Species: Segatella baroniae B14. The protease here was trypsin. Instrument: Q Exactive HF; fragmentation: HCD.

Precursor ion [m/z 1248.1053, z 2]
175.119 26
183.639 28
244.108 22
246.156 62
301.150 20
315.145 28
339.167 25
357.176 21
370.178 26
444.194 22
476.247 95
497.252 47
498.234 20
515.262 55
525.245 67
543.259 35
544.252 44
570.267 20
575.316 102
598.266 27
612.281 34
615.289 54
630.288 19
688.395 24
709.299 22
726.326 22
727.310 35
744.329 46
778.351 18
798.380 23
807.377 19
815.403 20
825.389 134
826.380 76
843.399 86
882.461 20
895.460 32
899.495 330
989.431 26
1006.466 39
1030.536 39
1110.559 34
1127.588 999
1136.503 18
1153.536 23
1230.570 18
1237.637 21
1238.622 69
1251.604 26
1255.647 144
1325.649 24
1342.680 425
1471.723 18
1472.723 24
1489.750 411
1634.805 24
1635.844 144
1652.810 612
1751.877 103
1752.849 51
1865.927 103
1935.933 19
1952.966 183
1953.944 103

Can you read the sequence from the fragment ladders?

Precursor: m/z 1248.1053; charge: 2+; neutral mass: 2494.196 Da.

y series, read from the C-terminus, starting from water plus a proton (19.018):
y1 175.119: +156.101 = R
y2 246.156: +71.037 = A
y4 476.247: +230.091 = possibly E + T, or M + V
y5 575.316: +99.069 = V
y6 688.395: +113.079 = L/I
y8 899.495: +211.100 = possibly N + P
y9 1030.536: +131.041 = M
y10 1127.588: +97.052 = P
y11 1255.647: +128.059 = Q
y12 1342.680: +87.033 = S
y13 1489.750: +147.070 = F
y14 1652.810: +163.060 = Y
y15 1751.877: +99.067 = V
y16 1865.927: +114.050 = N
y17 1952.966: +87.039 = S
The gap from the last y ion to the whole peptide (MH+) is 542.24, which corresponds to unidentified residues

Beginning at a proton (1.007), read the b ions from the N-terminus:
b 357.176: +356.169 = unidentified residues
b 543.259: +186.083 = W
b 630.288: +87.029 = S
b 744.329: +114.041 = N
b 843.399: +99.070 = V
b 1006.466: +163.067 = Y
b 1153.536: +147.070 = F

Sequence with mass gaps: [gap 356.169]WSNVYFSQPM[gap 211.100]LV[gap 230.091]AR. Read L as L or I.

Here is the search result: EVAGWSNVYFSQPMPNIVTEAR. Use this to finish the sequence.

Gap 356.169 -> EVAG (356.170)
Gap 211.100 -> PN (211.096)
Gap 230.091 -> TE (230.090)
The whole peptide comes to 2494.195 Da, against 2494.196 measured.

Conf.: 0.99
Interpreted peaks: 175.119 is y1; 244.108 is GW internal; 246.156 is y2; 301.150 is SNV internal; 315.145 is AGW internal; 339.167 is b4-H2O; 357.176 is b4; 444.194 is SQPM internal; 476.247 is y4; 515.262 is a5; 525.245 is b5-H2O; 543.259 is b5; 575.316 is y5; 612.281 is b6-H2O; 630.288 is b6; 688.395 is y6; 726.326 is b7-H2O; 727.310 is b7-NH3; 744.329 is b7; 815.403 is a8; 825.389 is b8-H2O; 826.380 is b8-NH3; 843.399 is b8; 882.461 is y8-NH3; 899.495 is y8; 989.431 is b9-NH3; 1006.466 is b9; 1030.536 is y9; 1110.559 is y10-NH3; 1127.588 is y10; 1136.503 is b10-NH3; 1153.536 is b10; 1237.637 is y11-H2O; 1238.622 is y11-NH3; 1255.647 is y11; 1325.649 is y12-NH3; 1342.680 is y12; 1472.723 is y13-NH3; 1489.750 is y13; 1634.805 is y14-H2O; 1652.810 is y14; 1751.877 is y15; 1865.927 is y16; 1935.933 is y17-NH3; 1952.966 is y17